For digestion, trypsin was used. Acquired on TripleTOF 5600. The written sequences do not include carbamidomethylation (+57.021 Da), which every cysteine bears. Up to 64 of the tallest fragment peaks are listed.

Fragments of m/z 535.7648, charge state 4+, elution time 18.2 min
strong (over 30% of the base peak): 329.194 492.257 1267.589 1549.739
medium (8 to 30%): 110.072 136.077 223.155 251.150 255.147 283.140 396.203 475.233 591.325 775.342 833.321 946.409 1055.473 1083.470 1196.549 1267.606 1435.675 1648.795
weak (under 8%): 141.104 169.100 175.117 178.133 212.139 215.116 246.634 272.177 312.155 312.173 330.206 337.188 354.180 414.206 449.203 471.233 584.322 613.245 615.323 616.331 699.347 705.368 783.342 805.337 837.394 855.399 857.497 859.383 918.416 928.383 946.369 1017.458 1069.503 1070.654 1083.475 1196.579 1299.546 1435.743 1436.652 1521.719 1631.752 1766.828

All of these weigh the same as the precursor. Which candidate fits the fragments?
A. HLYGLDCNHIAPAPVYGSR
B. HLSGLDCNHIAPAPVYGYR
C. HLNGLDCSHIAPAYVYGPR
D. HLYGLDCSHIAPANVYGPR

D
Number of matched b and y ions: 7 for A, 5 for B, 11 for C and 20 for D.

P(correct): 0.99
Explained peaks:
175.117,y1
272.177,y2
329.194,y3
492.257,y4
246.634,y4^2+
591.325,y5
705.368,y6
251.150,b2
414.206,b3
471.233,b4
584.322,b5
699.347,b6
859.383,b7
946.409,b8
1083.470,b9
1196.549,b10
1267.589,b11
1435.675,b13
1549.739,b14
1648.795,b15
255.147,y2-NH3
312.173,y3-NH3
475.233,y4-NH3
855.399,y16-NH3^2+
396.203,b3-H2O
928.383,b8-H2O
1631.752,b15-NH3
223.155,a2
918.416,a8
1055.473,a9
1521.719,a14
141.104,AP-CO internal
169.100,AP internal
283.140,PAN internal
354.180,APAN internal
449.203,YGLD internal
110.072,imm H
136.077,imm Y